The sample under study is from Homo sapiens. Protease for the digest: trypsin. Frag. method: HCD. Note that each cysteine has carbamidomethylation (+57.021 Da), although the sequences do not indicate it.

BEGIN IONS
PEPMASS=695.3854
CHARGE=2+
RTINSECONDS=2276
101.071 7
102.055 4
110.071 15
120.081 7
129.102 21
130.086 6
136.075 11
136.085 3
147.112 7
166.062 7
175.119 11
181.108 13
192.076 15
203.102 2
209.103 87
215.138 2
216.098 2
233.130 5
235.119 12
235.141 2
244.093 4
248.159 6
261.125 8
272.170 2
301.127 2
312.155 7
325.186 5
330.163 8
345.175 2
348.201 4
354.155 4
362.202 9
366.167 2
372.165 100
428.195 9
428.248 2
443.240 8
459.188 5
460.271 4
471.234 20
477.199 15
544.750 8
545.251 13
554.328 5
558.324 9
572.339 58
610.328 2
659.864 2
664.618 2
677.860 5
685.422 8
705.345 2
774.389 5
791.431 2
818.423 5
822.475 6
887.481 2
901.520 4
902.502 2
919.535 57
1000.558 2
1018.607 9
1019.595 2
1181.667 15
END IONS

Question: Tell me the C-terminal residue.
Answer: Lysine, K.

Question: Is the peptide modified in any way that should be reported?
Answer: None to report.

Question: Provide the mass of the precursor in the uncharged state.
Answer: The neutral mass is 1388.756 Da, from (m/z − 1.00728) × 2.

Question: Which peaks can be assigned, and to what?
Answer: y1+ 147.112, y2+ 248.159, y3+ 362.202, y5+ 572.339, y6+ 685.422, y7+ 822.475, y8+ 919.535, y8++ 460.271, y9+ 1018.607, y10+ 1181.667, y11++ 659.864, b2+ 209.103, b3+ 372.165, b4+ 471.234, b6+ 705.345, b7+ 818.423, y1-H2O+ 129.102, y1-NH3+ 130.086, y3-NH3+ 345.175, y5-H2O+ 554.328, y8-H2O+ 901.520, y8-NH3+ 902.502, b3-H2O+ 354.155, a2+ 181.108, a4+ 443.240, internal-NT 216.098, internal-PH 235.119, internal-HY 301.127, internal-PIN 325.186, internal-PHL 348.201, H immonium 110.071, Y immonium 136.075

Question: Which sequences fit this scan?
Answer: AHYVPHLPINTK (almost certain, 99%)

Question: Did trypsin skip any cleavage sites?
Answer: The peptide contains none.

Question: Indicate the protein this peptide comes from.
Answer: Stabilizer of axonemal microtubules 1 (SAXO1, Q8IYX7), residues 376 to 387.